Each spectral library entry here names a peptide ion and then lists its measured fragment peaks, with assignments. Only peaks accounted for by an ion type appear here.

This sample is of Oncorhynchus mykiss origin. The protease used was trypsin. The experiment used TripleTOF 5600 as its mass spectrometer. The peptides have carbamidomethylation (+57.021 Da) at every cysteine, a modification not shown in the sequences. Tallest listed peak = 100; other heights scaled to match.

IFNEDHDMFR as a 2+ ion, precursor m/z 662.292
peak 233.1621 20 <a2>
peak 453.2202 39 <y3>
peak 605.7504 34 <y9(2+)>
peak 705.3024 100 <y5>
peak 820.3477 60 <y6>
peak 949.4011 20 <y7>
peak 1046.3877 20 <y8-NH3>
peak 1063.4064 39 <y8>
peak 1210.4656 50 <y9>
Confidence: 0.99

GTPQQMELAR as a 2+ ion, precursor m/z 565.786
peak 226.1169 28 <PQ internal>
peak 486.7518 100 <y8(2+)>
peak 488.2834 25 <y4>
peak 556.7823 19 <parent-H2O(2+)>
peak 619.3220 41 <y5>
peak 747.3782 94 <y6>
peak 858.4254 16 <y7-NH3>
peak 875.4432 47 <y7>
peak 972.5030 33 <y8>
Confidence: 0.99

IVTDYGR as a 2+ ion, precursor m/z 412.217
peak 213.1602 13 <b2>
peak 215.1123 1 <y2-NH3>
peak 217.0826 1 <TD internal>
peak 221.0940 4 <YG internal>
peak 378.1758 2 <y3-NH3>
peak 395.2026 24 <y3>
peak 403.2117 6 <parent-H2O(2+)>
peak 510.2307 6 <y4>
peak 611.2776 100 <y5>
peak 692.3309 4 <y6-H2O>
peak 710.3453 19 <y6>
peak 823.4242 16 <parent>
Confidence: 0.99